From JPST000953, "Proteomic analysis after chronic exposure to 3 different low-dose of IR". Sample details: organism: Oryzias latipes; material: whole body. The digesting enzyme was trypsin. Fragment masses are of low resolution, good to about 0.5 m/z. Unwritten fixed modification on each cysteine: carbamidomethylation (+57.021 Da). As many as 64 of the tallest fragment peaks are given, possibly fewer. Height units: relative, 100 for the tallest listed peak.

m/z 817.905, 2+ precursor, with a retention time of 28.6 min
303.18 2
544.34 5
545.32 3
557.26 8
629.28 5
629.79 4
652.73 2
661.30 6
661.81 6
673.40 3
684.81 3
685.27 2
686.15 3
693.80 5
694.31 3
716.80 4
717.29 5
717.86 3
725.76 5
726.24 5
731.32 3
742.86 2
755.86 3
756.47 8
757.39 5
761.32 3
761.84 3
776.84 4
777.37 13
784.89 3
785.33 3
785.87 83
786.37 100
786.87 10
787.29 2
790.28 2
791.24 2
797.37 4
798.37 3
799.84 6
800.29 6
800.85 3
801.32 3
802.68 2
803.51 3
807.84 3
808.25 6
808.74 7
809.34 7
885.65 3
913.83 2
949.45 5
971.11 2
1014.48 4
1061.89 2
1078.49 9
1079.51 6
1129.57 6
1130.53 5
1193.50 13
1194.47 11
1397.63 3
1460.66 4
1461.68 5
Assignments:
ion	m/z
y2	303.18
y4	544.34
y5	673.40
y7	949.45
y8	1078.49
y9	1193.50
y10^2	661.30
b5	557.26
b12	1460.66
b7-H2O	797.37
y8 13C	1079.51
y9 13C	1194.47
Top hit: LAEKDEEM(ox)EQIKR [firm]
Elemental formula: C67H115N19O26S | Theoretical neutral mass: 1633.7981 Da | Residues the ladder does not order: L1-E3, E7-M8, Q10-I11